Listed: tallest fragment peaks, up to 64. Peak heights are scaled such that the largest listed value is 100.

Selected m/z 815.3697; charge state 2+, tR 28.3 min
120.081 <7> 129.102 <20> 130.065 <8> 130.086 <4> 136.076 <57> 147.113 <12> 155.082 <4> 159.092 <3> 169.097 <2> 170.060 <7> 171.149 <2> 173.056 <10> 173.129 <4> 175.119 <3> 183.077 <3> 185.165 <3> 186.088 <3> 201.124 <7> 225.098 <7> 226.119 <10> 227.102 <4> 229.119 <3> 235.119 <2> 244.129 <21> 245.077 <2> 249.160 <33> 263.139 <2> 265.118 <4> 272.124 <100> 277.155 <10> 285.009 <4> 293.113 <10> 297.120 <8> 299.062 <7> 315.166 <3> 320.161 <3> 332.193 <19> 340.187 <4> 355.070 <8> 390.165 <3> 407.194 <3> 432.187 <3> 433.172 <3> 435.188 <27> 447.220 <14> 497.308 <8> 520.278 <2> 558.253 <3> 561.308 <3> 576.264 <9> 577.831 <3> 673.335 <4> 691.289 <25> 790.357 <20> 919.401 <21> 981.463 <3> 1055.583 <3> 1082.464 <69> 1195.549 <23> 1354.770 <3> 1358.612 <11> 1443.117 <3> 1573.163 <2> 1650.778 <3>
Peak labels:
- y1, 147.113
- y4, 447.220
- y5, 576.264
- y6, 691.289
- y7, 790.357
- y8, 919.401
- y9, 1082.464
- y10, 1195.549
- y11, 1358.612
- b2, 173.056
- b3, 272.124
- b4, 435.188
- y1-H2O, 129.102
- y1-NH3, 130.086
- y3-H2O, 315.166
- y5-H2O, 558.253
- a3, 244.129
- a4, 407.194
- int EV-CO, 201.124
- int EV, 229.119
- int DE, 245.077
- int YI-CO, 249.160
- int VY, 263.139
- int YE-CO, 265.118
- int YI, 277.155
- int YE, 293.113
- int GVY, 320.161
- immonium Y, 136.076
Candidate peptides:
* DGVYIYEVDENGEK	very high, 99%
Modified residues: none
Formula: C71H104N16O28
Theoretical neutral mass: 1628.7206 Da
Share of listed intensity explained: 76%
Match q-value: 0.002
Source protein: Lipoprotein (Cthe_1834, A3DGH6)
Position in protein: 165-178
Specificity: one end was not made by the enzyme

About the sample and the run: Sample details: organism: SEM1b microbial consortium (Ruminiclostridium thermocellum, Coprothermobacter proteolyticus, Methanothermobacter thermautotrophicus and others); material: cells from culture; medium: spruce cellulose medium; time: 13 h. Digested with trypsin. Measured on Q Exactive (HCD).